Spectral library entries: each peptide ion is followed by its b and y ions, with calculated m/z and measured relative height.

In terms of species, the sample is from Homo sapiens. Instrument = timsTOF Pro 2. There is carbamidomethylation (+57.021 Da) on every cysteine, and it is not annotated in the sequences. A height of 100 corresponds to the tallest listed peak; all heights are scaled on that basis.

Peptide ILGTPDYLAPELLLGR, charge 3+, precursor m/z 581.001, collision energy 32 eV
385.245[100](b4) 458.309[82](y4)
571.393[100](y5) 597.324[71](b6)
700.435[75](y6) 797.488[60](y7)
868.525[80](y8) 873.472[49](b8)

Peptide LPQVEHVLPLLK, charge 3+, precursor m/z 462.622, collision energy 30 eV
260.197[54](y2) 373.281[85](y3)
402.224[100](b7²⁺) 470.334[61](y4)
474.797[96](y8²⁺) 563.835[94](b10²⁺)
583.418[43](y5) 588.361[61](y10²⁺)
636.887[98](y11²⁺) 682.486[52](y6)
704.373[41](b6) 803.441[93](b7)
819.545[56](y7) 916.525[60](b8)
948.588[49](y8) 1047.656[52](y9)
1175.715[39](y10)

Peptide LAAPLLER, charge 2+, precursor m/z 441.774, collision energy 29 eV
304.162[100](y2) 417.246[70](y3)
530.330[83](y4) 627.382[55](y5)
698.420[87](y6) 769.457[45](y7)

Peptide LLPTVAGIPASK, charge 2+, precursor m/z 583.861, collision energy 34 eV
227.175[34](b2) 305.182[19](y3)
402.235[100](y4) 515.319[43](y5)
524.344[36](b5) 572.340[34](y6)
643.377[59](y7) 742.446[80](y8)
843.493[39](y9) 940.546[36](y10)
1053.630[14](y11)

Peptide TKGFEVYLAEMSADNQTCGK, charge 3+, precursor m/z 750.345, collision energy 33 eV
413.211[59](b7²⁺) 447.193[100](y8²⁺)
465.213[44](y4) 490.709[56](y9²⁺)
556.229[78](y10²⁺) 563.282[55](b5)
569.793[78](b10²⁺) 593.271[50](y5)
635.313[47](b11²⁺) 656.269[5](y12²⁺)
662.351[85](b6) 678.829[50](b12²⁺)
707.314[58](y6) 714.347[59](b13²⁺)
822.341[90](y7) 825.414[63](b7)
893.378[61](y8) 938.498[76](b8)
980.410[47](y9) 1009.535[30](b9)
1111.451[34](y10) 1138.578[42](b10)
1240.493[33](y11) 1269.618[9](b11)

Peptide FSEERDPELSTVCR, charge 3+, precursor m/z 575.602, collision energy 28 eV
434.218[86](y3) 535.266[69](y4)
595.770[100](b10²⁺) 622.298[71](y5)
735.382[63](y6) 745.849[96](y12²⁺)
764.321[35](b6) 789.365[64](y13²⁺)
990.416[42](b8) 1190.532[21](b10)

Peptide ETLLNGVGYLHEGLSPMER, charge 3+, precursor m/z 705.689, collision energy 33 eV
344.182[36](b3) 528.251[49](y9²⁺)
532.255[21](y4) 571.309[29](b5)
619.287[38](y5) 666.324[28](y11²⁺)
694.835[100](y12²⁺) 727.398[60](b7)
744.369[41](y13²⁺) 772.880[77](y14²⁺)
789.392[50](y7) 829.901[47](y15²⁺)
886.443[43](y16²⁺) 918.435[34](y8)
942.985[45](y17²⁺) 1055.494[44](y9)

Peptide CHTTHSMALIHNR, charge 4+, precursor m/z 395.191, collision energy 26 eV
289.162[37](y2) 298.097[30](b2)
362.645[38](b6²⁺) 426.221[100](y3)
500.192[15](b4) 539.305[27](y4)
652.389[23](y5) 723.426[50](y6)
724.283[28](b6) 926.361[41](b8)

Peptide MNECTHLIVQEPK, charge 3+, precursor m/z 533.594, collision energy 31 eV
244.166[81](y2) 246.091[50](b2)
373.208[88](y3) 375.133[36](b3)
482.285[34](y8²⁺) 500.223[39](b8²⁺)
501.267[66](y4) 535.164[66](b4)
600.335[100](y5) 612.824[77](y10²⁺)
677.345[47](y11²⁺) 713.419[65](y6)
726.834[52](b12²⁺) 734.367[36](y12²⁺)
773.271[52](b6) 826.503[82](y7)
1226.566[41](b10)

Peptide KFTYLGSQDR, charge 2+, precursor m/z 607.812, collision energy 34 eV
377.218[98](b3) 505.237[69](y4)
540.282[97](b4) 562.258[95](y5)
653.366[56](b5) 675.342[55](y6)
797.419[73](b7) 838.405[70](y7)
939.453[100](y8) 1040.505[73](b9)
1086.521[25](y9)

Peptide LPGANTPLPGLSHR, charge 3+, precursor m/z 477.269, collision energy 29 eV
333.688[33](y6²⁺) 339.203[18](b4)
399.210[48](y3) 438.756[32](y8²⁺)
453.246[25](b5) 512.294[13](y4)
554.293[38](b6) 569.315[33](y5)
651.346[28](b7) 666.368[100](y6)
764.430[17](b8) 779.452[15](y7)
876.505[27](y8) 977.553[14](y9)

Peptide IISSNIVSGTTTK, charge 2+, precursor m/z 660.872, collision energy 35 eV
227.175[60](b2) 314.207[42](b3)
349.208[22](y3) 401.239[34](b4)
450.256[35](y4) 507.277[64](y5)
515.282[27](b5) 594.309[100](y6)
628.366[48](b6) 693.378[70](y7)
727.435[22](b7) 806.462[60](y8)
920.505[62](y9) 1007.537[30](y10)
1094.569[60](y11) 1207.653[50](y12)

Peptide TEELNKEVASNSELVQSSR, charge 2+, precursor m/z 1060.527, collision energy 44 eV
360.140[84](b3) 689.394[100](y6)
905.469[76](y8) 943.473[73](b8)
1101.542[57](b10) 1177.581[72](y11)
1405.692[47](y13)

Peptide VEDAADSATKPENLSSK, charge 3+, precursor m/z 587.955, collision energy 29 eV
229.118[31](b2) 339.177[12](y6²⁺)
344.145[31](b3) 451.751[44](y8²⁺)
502.275[43](y9²⁺) 548.304[33](y5)
638.823[33](y12²⁺) 674.341[35](y13²⁺)
677.346[16](y6) 688.278[23](b7)
709.860[33](y14²⁺) 767.373[100](y15²⁺)
774.399[30](y7) 831.894[29](y16²⁺)
1161.611[4](y11)